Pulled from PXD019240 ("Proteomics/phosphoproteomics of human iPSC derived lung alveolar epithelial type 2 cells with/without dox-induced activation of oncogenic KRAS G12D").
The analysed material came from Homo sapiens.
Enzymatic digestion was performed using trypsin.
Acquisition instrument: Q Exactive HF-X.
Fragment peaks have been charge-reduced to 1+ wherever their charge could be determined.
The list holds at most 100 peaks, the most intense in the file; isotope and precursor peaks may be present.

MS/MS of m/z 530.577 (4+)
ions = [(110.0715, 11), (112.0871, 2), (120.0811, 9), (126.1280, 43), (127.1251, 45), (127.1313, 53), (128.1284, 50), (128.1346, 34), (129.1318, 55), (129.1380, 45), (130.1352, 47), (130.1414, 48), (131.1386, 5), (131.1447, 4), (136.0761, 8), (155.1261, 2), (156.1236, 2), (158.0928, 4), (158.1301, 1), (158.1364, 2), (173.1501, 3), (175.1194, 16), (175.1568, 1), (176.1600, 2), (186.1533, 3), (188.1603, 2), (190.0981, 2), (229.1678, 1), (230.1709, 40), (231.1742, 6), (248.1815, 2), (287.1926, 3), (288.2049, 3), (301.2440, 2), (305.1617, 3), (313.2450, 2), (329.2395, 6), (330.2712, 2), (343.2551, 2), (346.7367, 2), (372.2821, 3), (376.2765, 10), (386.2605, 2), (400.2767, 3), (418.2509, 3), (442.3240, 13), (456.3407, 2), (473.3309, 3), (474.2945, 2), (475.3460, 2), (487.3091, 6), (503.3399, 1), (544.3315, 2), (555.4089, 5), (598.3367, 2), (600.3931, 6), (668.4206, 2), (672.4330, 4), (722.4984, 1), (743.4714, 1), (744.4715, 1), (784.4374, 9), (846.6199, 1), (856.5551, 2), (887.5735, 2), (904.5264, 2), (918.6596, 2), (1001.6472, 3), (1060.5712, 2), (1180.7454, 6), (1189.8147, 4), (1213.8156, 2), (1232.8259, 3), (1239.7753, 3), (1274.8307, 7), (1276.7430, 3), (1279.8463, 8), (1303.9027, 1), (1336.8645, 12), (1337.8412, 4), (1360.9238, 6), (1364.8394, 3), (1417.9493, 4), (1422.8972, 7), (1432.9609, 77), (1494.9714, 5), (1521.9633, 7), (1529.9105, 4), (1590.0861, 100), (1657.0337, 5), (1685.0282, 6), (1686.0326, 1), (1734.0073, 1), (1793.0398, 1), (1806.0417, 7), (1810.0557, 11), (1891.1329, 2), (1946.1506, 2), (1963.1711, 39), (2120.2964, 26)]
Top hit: (tmt)-YK(tmt)LK(tmt)DSVYIFR (fairly confident)
PTMs: a TMT 6/10/11-plex tag on the N-terminus, a TMT 6/10/11-plex tag on K2 and a TMT 6/10/11-plex tag on K4; Formula: C93[13C]12H166N19[15N]3O23; Theoretical neutral mass: 2118.2810 Da; Cleavages seen: 5 of 10; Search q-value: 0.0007; Organism: Homo sapiens; Measured neutral mass: 2118.279 Da
Fragment assignments:
| m/z | ion |
|---|---|
| 112.0871 | imm R-NH3 |
| 120.0811 | imm F |
| 126.1280 | reporter ion |
| 127.1251 | reporter ion |
| 127.1313 | reporter ion |
| 128.1284 | reporter ion |
| 128.1346 | reporter ion |
| 129.1318 | reporter ion |
| 129.1380 | reporter ion |
| 130.1352 | reporter ion |
| 130.1414 | reporter ion |
| 131.1386 | reporter ion |
| 131.1447 | reporter ion |
| 136.0761 | imm Y |
| 158.0928 | y1-NH3+ |
| 175.1194 | y1+ |
| 230.1709 | tag ion |
| 231.1742 | tag ion M+1 |
| 305.1617 | y2-NH3+ |
| 418.2509 | y3-NH3+ |
| 598.3367 | y4+ |
| 722.4984 | a2+ |
| 784.4374 | y6+ |
| 1422.8972 | b6+ |
| 1521.9633 | b7+ |
| 1657.0337 | a8+ |
| 1685.0282 | b8+ |
| 1686.0326 | b8+ M+1 |